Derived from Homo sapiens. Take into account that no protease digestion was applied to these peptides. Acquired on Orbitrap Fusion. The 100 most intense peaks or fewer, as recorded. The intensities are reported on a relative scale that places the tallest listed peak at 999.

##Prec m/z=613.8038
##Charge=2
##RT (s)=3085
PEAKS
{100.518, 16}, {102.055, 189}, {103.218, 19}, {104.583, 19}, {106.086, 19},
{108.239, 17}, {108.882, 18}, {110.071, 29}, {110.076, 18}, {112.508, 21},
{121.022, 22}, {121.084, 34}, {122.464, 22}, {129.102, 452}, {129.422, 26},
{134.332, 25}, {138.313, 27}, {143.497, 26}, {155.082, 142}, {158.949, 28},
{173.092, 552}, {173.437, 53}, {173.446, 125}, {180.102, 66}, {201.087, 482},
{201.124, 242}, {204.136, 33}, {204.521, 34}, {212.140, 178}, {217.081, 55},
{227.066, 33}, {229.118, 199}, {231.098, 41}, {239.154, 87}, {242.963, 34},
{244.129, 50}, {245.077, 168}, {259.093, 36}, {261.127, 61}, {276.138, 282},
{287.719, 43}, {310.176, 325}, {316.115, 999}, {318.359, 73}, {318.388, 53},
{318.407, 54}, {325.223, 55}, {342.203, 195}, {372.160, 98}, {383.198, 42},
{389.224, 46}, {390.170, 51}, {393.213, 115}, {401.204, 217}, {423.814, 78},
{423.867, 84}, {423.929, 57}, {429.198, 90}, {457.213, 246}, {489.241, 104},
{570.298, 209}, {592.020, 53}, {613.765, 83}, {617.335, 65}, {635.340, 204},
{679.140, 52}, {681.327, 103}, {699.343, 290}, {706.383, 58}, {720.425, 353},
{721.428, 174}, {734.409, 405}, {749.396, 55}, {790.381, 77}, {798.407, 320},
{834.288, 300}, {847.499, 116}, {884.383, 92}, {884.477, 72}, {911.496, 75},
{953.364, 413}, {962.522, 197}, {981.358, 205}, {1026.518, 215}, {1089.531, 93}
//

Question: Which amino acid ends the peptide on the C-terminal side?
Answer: Y, tyrosine.

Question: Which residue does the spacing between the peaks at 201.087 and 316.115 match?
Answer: A difference of 115.028 is observed; it matches aspartate (D), residue mass 115.027.

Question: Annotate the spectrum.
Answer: {"316.12": "b3", "173.09": "a2", "201.09": "b2", "734.41": "y6-CH4SO", "310.18": "y2", "798.41": "y6", "699.34": "y5", "457.21": "y3", "401.20": "a4", "1026.52": "y8", "570.30": "y4", "635.34": "y5-CH4SO", "962.52": "y8-CH4SO", "342.20": "IVE internal", "102.06": "imm. E", "847.50": "y7-CH4SO", "393.21": "y3-CH4SO", "489.24": "VEIM[Oxidation] internal", "681.33": "y5-H2O", "372.16": "EIM[Oxidation]-H2O internal", "429.20": "b4", "911.50": "y7", "390.17": "EIM[Oxidation] internal", "389.22": "IM[Oxidation]K internal"}

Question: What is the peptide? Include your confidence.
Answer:
1. AEDIVEIM[Oxidation]KY: 99%